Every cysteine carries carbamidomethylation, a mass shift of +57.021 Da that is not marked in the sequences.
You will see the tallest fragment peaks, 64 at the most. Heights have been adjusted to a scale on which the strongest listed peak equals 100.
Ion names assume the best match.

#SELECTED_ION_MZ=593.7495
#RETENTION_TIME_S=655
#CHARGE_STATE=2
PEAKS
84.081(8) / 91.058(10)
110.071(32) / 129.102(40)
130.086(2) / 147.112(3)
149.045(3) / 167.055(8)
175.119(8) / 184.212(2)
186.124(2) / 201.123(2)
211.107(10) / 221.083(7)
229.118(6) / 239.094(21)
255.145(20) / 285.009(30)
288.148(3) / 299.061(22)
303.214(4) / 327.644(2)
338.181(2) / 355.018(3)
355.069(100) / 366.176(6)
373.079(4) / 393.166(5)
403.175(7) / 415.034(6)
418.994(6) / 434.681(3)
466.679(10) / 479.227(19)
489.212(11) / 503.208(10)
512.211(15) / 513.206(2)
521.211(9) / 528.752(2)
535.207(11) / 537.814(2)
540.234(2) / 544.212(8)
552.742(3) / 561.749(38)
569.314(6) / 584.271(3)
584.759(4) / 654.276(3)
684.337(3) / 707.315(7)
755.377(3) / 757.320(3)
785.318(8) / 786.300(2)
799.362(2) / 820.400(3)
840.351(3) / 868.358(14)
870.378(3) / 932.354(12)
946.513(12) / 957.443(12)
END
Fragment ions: y2+ +HV 255.145, b2+ +MR 288.148, b3+ +D 403.175, b4+ +H 540.234, b5+ +N 654.276, b5++ 327.644, b6+ +M 785.318, b6++ 393.166, b7+ +M(ox) 932.354, b7++ 466.679, b8++ +H 535.207, y3-CH4SO+ 338.181, b7-CH4SO+ 868.358, a6+ 757.320, prec-CH4SO++ 561.749, imm. H 110.071
First choice: MRDHNMM(ox)HV [very high]
Modifications: oxidation on M7
Molecular formula: C46H75N17O14S3
Precursor error: +0.2 ppm
Explained intensity: 28%
Bond coverage: 7 of 8
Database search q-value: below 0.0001
Residues whose order the peaks leave open: M1-R2

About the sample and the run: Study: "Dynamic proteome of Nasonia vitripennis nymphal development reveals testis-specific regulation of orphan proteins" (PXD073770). Biological source: Nasonia vitripennis. Proteolytic enzyme: trypsin. Analysis was carried out on Q Exactive HF.